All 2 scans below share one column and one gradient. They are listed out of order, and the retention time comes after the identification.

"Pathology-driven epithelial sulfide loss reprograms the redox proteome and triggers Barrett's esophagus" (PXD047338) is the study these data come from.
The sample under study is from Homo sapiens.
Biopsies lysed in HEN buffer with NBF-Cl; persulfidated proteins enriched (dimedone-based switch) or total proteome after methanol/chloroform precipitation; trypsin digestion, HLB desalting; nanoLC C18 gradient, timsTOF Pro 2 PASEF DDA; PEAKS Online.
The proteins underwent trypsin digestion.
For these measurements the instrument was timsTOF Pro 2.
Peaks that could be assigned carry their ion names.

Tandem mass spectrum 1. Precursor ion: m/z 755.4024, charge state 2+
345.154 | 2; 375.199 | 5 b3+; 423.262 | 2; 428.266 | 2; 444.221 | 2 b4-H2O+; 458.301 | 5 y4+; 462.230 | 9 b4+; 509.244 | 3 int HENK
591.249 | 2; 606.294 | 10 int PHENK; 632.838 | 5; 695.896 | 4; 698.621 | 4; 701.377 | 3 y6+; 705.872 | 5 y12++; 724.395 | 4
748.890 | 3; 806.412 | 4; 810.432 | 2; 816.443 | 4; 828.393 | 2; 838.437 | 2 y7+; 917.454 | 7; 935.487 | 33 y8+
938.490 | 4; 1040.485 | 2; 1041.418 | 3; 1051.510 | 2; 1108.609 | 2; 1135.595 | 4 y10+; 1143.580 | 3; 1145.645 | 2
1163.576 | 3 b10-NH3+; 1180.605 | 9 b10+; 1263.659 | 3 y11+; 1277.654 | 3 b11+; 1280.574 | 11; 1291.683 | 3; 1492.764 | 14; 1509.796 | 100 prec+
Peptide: VFQSLPHENKPLT [almost certain]
Eluted at 47.8 min

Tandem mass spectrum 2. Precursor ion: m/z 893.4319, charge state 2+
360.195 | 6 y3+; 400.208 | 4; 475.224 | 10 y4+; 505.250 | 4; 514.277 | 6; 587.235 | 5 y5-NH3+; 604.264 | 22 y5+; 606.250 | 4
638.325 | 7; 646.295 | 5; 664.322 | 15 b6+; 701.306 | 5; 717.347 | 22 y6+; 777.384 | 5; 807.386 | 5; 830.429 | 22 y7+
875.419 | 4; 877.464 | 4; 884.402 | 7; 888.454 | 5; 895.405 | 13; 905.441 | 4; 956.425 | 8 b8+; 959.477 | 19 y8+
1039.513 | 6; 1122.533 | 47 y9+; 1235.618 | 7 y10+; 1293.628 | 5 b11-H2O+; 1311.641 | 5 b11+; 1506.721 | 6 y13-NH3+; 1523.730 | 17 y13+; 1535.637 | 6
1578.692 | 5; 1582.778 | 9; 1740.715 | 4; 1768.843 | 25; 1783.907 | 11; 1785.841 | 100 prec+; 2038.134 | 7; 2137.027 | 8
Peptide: VYSNSIYELLEN[+0.9840]GQR [almost certain]
Eluted at 91.8 min